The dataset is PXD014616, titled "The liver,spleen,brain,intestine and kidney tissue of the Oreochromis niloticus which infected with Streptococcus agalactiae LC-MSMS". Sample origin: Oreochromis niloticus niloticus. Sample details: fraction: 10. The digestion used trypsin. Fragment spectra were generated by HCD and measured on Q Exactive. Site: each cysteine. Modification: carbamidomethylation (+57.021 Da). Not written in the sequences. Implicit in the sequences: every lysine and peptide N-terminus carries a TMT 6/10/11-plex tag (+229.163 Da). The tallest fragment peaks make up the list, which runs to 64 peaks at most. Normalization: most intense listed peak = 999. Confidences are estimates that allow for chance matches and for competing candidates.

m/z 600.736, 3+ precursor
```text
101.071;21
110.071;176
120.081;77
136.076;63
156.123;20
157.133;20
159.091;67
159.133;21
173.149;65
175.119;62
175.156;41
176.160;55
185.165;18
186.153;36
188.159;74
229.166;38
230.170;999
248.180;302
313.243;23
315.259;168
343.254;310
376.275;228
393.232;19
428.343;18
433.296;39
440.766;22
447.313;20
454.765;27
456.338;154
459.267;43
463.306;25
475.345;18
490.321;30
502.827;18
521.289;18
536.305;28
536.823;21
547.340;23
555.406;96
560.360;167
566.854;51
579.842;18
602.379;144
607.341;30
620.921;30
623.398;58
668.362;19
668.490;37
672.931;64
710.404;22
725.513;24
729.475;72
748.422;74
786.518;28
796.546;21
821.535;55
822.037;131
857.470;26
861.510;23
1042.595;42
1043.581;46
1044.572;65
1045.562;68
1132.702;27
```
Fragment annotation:
376.275 → y1 +K
463.306 → y2 +S
560.360 → y3 +P
502.827 → y5 2+ +SK
1132.702 → y7 +GA
566.854 → y7 2+
623.398 → y8 2+ +L
672.931 → y9 2+ +V
729.475 → y10 2+ +I
343.254 → b1 +I
456.338 → b2 +I
555.406 → b3 +V
668.490 → b4 +L
725.513 → b5 +G
796.546 → b6 +A
620.921 → b8 2+ +SK
315.259 → a1
428.343 → a2
230.170 → cleaved tag
First choice: IIVLGASKPSK 0.99
Modified residues: only the fixed ones
Cleavages seen: 9 of 10
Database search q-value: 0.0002
Observed mass: 1799.186 Da
Order taken from the database: S7-K8